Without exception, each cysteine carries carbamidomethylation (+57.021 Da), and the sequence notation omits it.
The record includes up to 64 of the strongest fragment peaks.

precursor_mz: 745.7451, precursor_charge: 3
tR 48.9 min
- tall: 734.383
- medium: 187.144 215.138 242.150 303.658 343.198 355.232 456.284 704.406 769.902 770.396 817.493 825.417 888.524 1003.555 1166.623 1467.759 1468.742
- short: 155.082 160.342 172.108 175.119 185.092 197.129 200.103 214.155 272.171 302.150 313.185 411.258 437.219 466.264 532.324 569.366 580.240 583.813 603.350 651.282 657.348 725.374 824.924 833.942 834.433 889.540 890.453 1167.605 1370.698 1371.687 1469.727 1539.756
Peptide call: TLQLIQAPGFYDALTAQTKR (confidence 99%)
Mods: none
Mass error: +3.4 ppm
Cleavages seen: 16 of 19
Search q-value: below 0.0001
Precursor neutral mass: 2234.213 Da
Interpreted peaks:
  175.119 y(1)
  532.324 y(4)
  603.350 y(5)
  704.406 y(6)
  817.493 y(7)
  888.524 y(8)
  1003.555 y(9)
  1166.623 y(10)
  583.813 y(10)++
  657.348 y(11)++
  1370.698 y(12)
  1467.759 y(13)
  734.383 y(13)++
  769.902 y(14)++
  833.942 y(15)++
  215.138 b(2)
  343.198 b(3)
  456.284 b(4)
  569.366 b(5)
  725.374 y(13)-H2O++
  824.924 y(15)-H2O++
  825.417 y(15)-NH3++
  197.129 b(2)-H2O
  187.144 a(2)
  155.082 int. PG
  172.108 int. QA-CO
  200.103 int. QA
  214.155 int. LQ-CO
  242.150 int. LQ
  302.150 int. PGF
  313.185 int. IQA
  355.232 int. LQL
  580.240 int. PGFYD
  651.282 int. PGFYDA
  770.396 y(14)++ isotope

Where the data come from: Sample organism: Burkholderia sp. H5.7(2011). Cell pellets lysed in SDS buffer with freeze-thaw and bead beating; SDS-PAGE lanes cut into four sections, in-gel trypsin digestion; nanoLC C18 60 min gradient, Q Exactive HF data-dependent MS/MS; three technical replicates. The sample: strain: SRS-46; genome: SAMN08567954; material: cells; treatment: uranyl nitrate; dose: 1000 µM uranium; time: 1 day; medium: 4 M medium with 0.04% yeast extract. For digestion, trypsin was used.